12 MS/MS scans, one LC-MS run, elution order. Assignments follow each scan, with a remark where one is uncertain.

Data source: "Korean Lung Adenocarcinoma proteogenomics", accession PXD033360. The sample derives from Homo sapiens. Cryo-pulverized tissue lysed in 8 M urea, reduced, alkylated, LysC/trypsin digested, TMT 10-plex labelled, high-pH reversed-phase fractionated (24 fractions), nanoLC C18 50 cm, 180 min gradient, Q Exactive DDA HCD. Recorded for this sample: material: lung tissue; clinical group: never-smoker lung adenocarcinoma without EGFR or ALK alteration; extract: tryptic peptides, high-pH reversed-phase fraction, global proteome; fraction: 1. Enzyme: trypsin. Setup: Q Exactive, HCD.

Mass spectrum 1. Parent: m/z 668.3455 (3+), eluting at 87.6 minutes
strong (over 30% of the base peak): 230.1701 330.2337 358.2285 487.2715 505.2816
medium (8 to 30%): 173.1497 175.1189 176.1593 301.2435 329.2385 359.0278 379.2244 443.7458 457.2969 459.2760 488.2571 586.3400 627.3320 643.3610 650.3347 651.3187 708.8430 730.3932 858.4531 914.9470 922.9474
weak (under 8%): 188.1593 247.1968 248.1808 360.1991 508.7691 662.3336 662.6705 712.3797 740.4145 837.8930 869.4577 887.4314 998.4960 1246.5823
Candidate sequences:
1. [TMT6plex]-VQEGSQEEELRQANR via the M+1 peak (firm)
Modified residues: a TMT 6/10/11-plex tag on the N-terminus
Calculated mass: 2001.0078 Da
Cleavages seen: 11 of 14
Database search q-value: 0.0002
Species: Homo sapiens
Fragment ions: 175.12 y1, 360.20 y3, 488.26 y4, 379.22 y6^2+, 443.75 y7^2+, 708.84 y12^2+, 329.24 b1, 457.30 b2, 586.34 b3, 643.36 b4, 730.39 b5, 858.45 b6, 627.33 y5-17, 740.41 y6-17, 869.46 y7-17, 998.50 y8-17, 712.38 b5-18, 301.24 a1, 662.33 p-17^3+, 230.17 cleaved tag, 662.67 p-17^3+ isotope

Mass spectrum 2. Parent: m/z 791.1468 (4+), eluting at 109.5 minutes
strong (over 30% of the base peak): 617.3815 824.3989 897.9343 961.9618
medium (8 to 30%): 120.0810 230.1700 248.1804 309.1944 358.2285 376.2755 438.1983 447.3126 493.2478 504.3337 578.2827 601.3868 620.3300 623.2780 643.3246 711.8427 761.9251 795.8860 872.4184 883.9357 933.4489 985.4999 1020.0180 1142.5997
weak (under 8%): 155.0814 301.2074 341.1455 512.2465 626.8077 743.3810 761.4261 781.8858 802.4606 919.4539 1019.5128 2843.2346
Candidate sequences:
1. [TMT6plex]-GAP[Oxidation]GDRGEP[Oxidation]GPP[Oxidation]GPAGFAGPPGADGQP[Oxidation]GAK[TMT6plex] (fair)
Fragment ions: 376.28 y1, 447.31 y2, 504.33 y3, 617.38 y4, 309.19 y4^2+, 802.46 y6, 1142.60 y10, 620.33 y11^2+, 358.23 b2, 643.32 b5, 493.25 b8^2+, 578.28 b10^2+, 626.81 b11^2+, 711.84 b13^2+, 795.89 b15^2+, 824.40 b16^2+, 897.93 b17^2+, 933.45 b18^2+, 961.96 b19^2+, 155.08 int(GP), 341.15 int(PGAD), 438.20 int(P[Oxidation]GPP[Oxidation]G), 120.08 immonium F, 230.17 cleaved tag

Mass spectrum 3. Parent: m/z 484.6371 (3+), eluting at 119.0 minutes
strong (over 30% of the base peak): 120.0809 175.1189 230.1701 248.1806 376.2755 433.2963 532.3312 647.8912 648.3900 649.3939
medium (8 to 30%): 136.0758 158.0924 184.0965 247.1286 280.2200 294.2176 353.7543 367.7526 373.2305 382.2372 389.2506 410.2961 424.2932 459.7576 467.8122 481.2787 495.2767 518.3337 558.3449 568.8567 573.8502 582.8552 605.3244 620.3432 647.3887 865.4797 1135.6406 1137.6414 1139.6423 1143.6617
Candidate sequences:
1. [TMT6plex]-K[TMT6plex]FISETLR (firm)
Modified residues: a TMT 6/10/11-plex tag on the N-terminus and a TMT 6/10/11-plex tag on K1
Calculated mass: 1450.8913 Da
Cleavages seen: 7 of 7
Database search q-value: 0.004
Species: Homo sapiens
Fragment ions: 175.12 y1, 389.25 y3, 605.32 y5, 865.48 y7, 294.22 b1^2+, 367.75 b2^2+, 424.29 b3^2+, 467.81 b4^2+, 532.33 b5^2+, 582.86 b6^2+, 158.09 y1-17, 573.85 b6-18^2+, 120.08 immonium F, 230.17 cleaved tag

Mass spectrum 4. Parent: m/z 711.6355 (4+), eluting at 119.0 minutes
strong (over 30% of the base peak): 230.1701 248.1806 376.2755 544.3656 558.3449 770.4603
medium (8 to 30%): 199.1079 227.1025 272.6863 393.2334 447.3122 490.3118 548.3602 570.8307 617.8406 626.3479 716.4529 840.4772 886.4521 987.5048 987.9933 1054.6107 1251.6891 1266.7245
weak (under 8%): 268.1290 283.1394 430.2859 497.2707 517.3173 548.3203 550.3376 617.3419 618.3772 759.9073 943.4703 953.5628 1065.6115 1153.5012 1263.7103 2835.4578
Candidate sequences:
1. [TMT6plex]-LSQPGQLM[Oxidation]SQPSTASNSLPEPAK[TMT6plex] via the M+1 peak (fair)
2. [TMT6plex]-LSQPGQLMSQP[Oxidation]STASNSLPEPAK[TMT6plex] via the M+1 peak (speculative)
Positional isomers that this scan does not fully resolve.
Species: Homo sapiens
Fragment ions (top candidate): 376.28 y1, 447.31 y2, 544.37 y3, 272.69 y3^2+, 770.46 y5, 430.29 b2, 558.34 b3, 840.48 b6, 953.56 b7, 1251.69 b10-64, 199.11 int(PE-28), 227.10 int(PE), 283.14 int(QPG), 230.17 cleaved tag

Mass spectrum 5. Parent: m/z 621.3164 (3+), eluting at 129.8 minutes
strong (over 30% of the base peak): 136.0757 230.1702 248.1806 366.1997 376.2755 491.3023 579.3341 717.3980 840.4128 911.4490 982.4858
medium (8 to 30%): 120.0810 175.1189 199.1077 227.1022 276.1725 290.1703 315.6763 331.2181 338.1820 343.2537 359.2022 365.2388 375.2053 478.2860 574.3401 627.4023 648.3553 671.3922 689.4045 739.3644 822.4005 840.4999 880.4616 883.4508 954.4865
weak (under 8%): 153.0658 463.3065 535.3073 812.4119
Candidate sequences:
1. [TMT6plex]-TFTC[Carbamidomethyl]TAAYPES[Formyl]K[TMT6plex] (good)
Modified residues: a TMT 6/10/11-plex tag on the N-terminus, carbamidomethylation on C4, formylation on S11 and a TMT 6/10/11-plex tag on K12
Calculated mass: 1860.9333 Da
Cleavages seen: 10 of 11
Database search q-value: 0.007
Species: Homo sapiens
Fragment ions: 376.28 y1, 491.30 y2, 717.40 y4, 359.20 y4^2+, 880.46 y5, 331.22 b1, 478.29 b2, 579.33 b3, 739.36 b4, 840.41 b5, 911.45 b6, 982.49 b7, 822.40 b5-18, 812.41 a5, 883.45 a6, 954.49 a7, 199.11 int(PE-28), 227.10 int(PE), 120.08 immonium F, 136.08 immonium Y, 230.17 cleaved tag

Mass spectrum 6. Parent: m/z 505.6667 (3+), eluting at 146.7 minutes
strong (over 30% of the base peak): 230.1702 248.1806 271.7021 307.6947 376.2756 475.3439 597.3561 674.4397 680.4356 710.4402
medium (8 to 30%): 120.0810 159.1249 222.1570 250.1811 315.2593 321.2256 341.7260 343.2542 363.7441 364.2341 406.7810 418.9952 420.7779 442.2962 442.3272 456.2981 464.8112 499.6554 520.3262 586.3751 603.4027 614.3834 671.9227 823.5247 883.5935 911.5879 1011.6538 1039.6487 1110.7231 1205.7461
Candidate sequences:
1. [TMT6plex]-IRDILAQVK[TMT6plex] via the M+1 peak (good)
Modified residues: a TMT 6/10/11-plex tag on the N-terminus and a TMT 6/10/11-plex tag on K9
Calculated mass: 1512.9757 Da
Cleavages seen: 8 of 8
Fragment ions: 376.28 y1, 475.34 y2, 603.40 y3, 674.44 y4, 586.38 y8^2+, 343.25 b1, 250.18 b2^2+, 614.38 b3, 307.69 b3^2+, 364.23 b4^2+, 420.78 b5^2+, 911.59 b6, 456.30 b6^2+, 1039.65 b7, 520.33 b7^2+, 442.30 y6-17^2+, 597.36 b3-17, 710.44 b4-17, 823.52 b5-17, 315.26 a1, 883.59 a6, 1011.65 a7, 499.66 p-17^3+, 230.17 cleaved tag

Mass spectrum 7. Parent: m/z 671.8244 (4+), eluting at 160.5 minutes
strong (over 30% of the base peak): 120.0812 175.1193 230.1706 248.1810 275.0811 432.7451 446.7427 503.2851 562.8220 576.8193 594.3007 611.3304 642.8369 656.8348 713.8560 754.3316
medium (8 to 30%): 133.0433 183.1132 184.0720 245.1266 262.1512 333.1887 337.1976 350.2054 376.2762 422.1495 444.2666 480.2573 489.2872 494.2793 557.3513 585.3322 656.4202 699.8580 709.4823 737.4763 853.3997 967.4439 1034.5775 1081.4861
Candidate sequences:
1. [TMT6plex]-FSTM[Oxidation]PFLFC[Carbamidomethyl]NINNVC[Carbamidomethyl]NFASR (speculative)
Fragment ions: 175.12 y1, 262.15 y2, 333.19 y3, 480.26 y4, 594.30 y5, 754.33 y6, 853.40 y7, 967.44 y8, 1081.49 y9, 245.13 y2-17, 422.15 int(FC[Carbamidomethyl]N), 120.08 immonium F, 133.04 immonium C(cam), 230.17 cleaved tag

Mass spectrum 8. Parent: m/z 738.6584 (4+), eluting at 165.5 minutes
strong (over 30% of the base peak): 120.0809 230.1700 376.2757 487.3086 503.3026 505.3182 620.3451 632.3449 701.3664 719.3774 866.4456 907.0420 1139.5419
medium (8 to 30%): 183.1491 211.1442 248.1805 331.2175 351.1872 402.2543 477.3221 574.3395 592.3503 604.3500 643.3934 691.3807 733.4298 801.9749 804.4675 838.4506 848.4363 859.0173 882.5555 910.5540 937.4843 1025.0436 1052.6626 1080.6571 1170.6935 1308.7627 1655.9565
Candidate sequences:
1. [TMT6plex]-TATESFASDPILYRPVAVALDT[Formyl]K[TMT6plex] (good)
Modified residues: a TMT 6/10/11-plex tag on the N-terminus, formylation on T22 and a TMT 6/10/11-plex tag on K23
Calculated mass: 2950.6057 Da
Cleavages seen: 16 of 22
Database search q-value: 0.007
Species: Homo sapiens
Fragment ions: 376.28 y1, 505.32 y2, 620.35 y3, 733.43 y4, 804.47 y5, 1170.69 y9, 801.97 y12^2+, 907.04 y14^2+, 331.22 b1, 402.25 b2, 503.30 b3, 632.34 b4, 719.38 b5, 866.45 b6, 937.48 b7, 1139.54 b9, 1025.04 b17^2+, 487.31 y2-18, 701.37 b5-18, 848.44 b6-18, 604.35 a4, 691.38 a5, 838.45 a6, 183.15 int(PI-28), 211.14 int(PI), 643.39 int(PILYR), 120.08 immonium F, 230.17 cleaved tag

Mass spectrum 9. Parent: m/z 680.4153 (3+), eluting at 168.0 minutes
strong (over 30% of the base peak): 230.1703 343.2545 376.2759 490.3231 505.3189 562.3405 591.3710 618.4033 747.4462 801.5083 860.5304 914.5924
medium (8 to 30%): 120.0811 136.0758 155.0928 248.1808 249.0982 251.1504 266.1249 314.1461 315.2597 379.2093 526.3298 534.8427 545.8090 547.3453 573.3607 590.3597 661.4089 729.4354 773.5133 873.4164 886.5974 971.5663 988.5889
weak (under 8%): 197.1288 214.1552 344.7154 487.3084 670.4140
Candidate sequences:
1. [TMT6plex]-IFTPLLHQIELEK[TMT6plex] (firm)
Modified residues: a TMT 6/10/11-plex tag on the N-terminus and a TMT 6/10/11-plex tag on K13
Calculated mass: 2038.2232 Da
Cleavages seen: 11 of 12
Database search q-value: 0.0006
Species: Homo sapiens
Fragment ions: 376.28 y1, 505.32 y2, 618.40 y3, 747.45 y4, 860.53 y5, 988.59 y6, 343.25 b1, 490.32 b2, 591.37 b3, 801.51 b5, 914.59 b6, 526.33 b7^2+, 590.36 b8^2+, 487.31 y2-18, 729.44 y4-18, 971.57 y6-17, 573.36 b3-18, 670.41 b4-18, 315.26 a1, 773.51 a5, 886.60 a6, 251.15 int(LH), 266.12 int(HQ), 379.21 int(LHQ), 120.08 immonium F, 230.17 cleaved tag

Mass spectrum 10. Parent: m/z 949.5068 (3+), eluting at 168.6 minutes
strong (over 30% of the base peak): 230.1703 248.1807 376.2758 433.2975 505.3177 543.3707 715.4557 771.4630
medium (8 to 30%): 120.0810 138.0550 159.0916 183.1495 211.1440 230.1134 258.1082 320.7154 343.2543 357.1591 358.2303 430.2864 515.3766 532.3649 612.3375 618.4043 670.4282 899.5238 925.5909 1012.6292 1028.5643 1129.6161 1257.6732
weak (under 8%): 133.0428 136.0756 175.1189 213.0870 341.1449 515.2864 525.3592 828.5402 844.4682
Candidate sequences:
1. [TMT6plex]-LSLPMQETQLC[Carbamidomethyl]STDSPLPLEK[TMT6plex] via the M+1 peak (firm)
Modified residues: a TMT 6/10/11-plex tag on the N-terminus, carbamidomethylation on C11 and a TMT 6/10/11-plex tag on K21
Calculated mass: 2844.5019 Da
Cleavages seen: 15 of 20
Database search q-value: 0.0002
Species: Homo sapiens
Fragment ions: 376.28 y1, 505.32 y2, 618.40 y3, 715.46 y4, 358.23 y4^2+, 828.54 y5, 925.59 y6, 1012.63 y7, 343.25 b1, 430.29 b2, 543.37 b3, 771.46 b5, 899.52 b6, 1028.56 b7, 1129.62 b8, 1257.67 b9, 525.36 b3-18, 515.38 a3, 183.15 int(LP-28), 211.14 int(LP), 230.11 int(TQ), 258.11 int(QE), 357.16 int(PMQ), 133.04 immonium C(cam), 230.17 cleaved tag

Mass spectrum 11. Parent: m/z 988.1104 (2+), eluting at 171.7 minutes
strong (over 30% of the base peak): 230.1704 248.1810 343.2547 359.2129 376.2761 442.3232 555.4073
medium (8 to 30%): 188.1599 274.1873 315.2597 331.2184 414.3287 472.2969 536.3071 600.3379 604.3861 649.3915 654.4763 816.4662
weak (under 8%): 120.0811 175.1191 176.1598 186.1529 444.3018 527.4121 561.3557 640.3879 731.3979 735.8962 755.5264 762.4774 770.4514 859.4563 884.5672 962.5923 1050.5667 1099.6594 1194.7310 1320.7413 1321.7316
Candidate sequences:
1. [TMT6plex]-LVLVTEQSLLIC[Carbamidomethyl]K[TMT6plex] via the M+1 peak (firm)
Modified residues: a TMT 6/10/11-plex tag on the N-terminus, carbamidomethylation on C12 and a TMT 6/10/11-plex tag on K13
Calculated mass: 1973.2001 Da
Cleavages seen: 12 of 12
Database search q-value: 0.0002
Species: Homo sapiens
Fragment ions: 376.28 y1, 536.31 y2, 649.39 y3, 762.48 y4, 962.59 y6, 1320.74 y9, 343.25 b1, 442.32 b2, 555.41 b3, 654.48 b4, 755.53 b5, 884.57 b6, 1099.66 b8, 1194.73 b9-18, 315.26 a1, 414.33 a2, 527.41 a3, 230.17 cleaved tag

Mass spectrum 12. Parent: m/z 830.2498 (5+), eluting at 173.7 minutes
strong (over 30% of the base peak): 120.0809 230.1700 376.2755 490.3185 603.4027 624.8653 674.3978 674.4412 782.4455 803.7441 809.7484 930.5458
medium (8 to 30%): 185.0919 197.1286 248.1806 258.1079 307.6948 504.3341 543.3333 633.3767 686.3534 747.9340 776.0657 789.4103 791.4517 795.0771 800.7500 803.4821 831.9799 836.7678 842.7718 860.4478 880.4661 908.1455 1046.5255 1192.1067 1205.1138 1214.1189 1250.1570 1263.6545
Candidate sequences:
1. [TMT6plex]-RLDQVEQELNELRETEGGTVLTATTSELEAINK[TMT6plex] via the M+2 peak (good)
Modified residues: a TMT 6/10/11-plex tag on the N-terminus and a TMT 6/10/11-plex tag on K33
Calculated mass: 4144.1905 Da
Cleavages seen: 10 of 32
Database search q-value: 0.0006
Species: Homo sapiens
Fragment ions: 376.28 y1, 490.32 y2, 603.40 y3, 674.44 y4, 803.48 y5, 307.69 b3^2+, 776.07 b18^3+, 1214.12 b19^2+, 809.75 b19^3+, 1263.65 b20^2+, 842.77 b20^3+, 880.47 b21^3+, 1205.11 b19-18^2+, 258.11 int(EQ), 230.17 cleaved tag